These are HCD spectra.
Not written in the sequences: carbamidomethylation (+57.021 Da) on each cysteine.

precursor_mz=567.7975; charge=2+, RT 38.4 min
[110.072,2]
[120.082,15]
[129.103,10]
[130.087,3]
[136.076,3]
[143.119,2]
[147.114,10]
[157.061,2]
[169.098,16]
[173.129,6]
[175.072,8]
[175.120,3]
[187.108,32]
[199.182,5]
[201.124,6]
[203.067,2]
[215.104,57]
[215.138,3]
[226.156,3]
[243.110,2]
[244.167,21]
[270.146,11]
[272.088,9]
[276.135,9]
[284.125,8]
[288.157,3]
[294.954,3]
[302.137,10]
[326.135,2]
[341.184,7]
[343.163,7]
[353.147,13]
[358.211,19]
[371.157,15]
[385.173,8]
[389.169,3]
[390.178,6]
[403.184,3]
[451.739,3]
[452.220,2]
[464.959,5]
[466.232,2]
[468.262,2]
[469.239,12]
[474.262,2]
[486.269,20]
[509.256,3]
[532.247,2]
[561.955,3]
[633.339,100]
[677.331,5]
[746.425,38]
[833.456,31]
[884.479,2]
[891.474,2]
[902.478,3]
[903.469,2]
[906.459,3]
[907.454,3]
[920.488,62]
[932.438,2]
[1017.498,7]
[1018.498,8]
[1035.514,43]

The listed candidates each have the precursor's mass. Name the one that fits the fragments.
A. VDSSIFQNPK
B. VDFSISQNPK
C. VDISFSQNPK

VDSSIFQNPK (A). Matched b and y ions per candidate: 12 for A, 7 for B and 7 for C.

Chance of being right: 0.99
Fragment annotation:
120.082  Imm-F
129.103  y(1)-H2O
130.087  y(1)-NH3
147.114  y(1)
157.061  int(SS-H2O)
173.129  int(SI-CO)
175.072  int(SS)
187.108  a(2)
201.124  int(SI)
203.067  int(DS)
215.104  b(2)
226.156  y(2)-H2O
243.110  int(QN)
244.167  y(2)
270.146  int(SSI-H2O)
276.135  int(FQ)
284.125  b(3)-H2O
288.157  int(SSI)
302.137  b(3)
341.184  y(3)-NH3
358.211  y(3)
371.157  b(4)-H2O
389.169  b(4)
390.178  int(FQN)
403.184  int(DSSI)
451.739  y(8)-H2O++
468.262  y(4)-H2O
469.239  y(4)-NH3
486.269  y(4)
509.256  y(9)-H2O++
633.339  y(5)
746.425  y(6)
833.456  y(7)
902.478  y(8)-H2O
903.469  y(8)-NH3
920.488  y(8)
1017.498  y(9)-H2O
1018.498  y(9)-NH3
1035.514  y(9)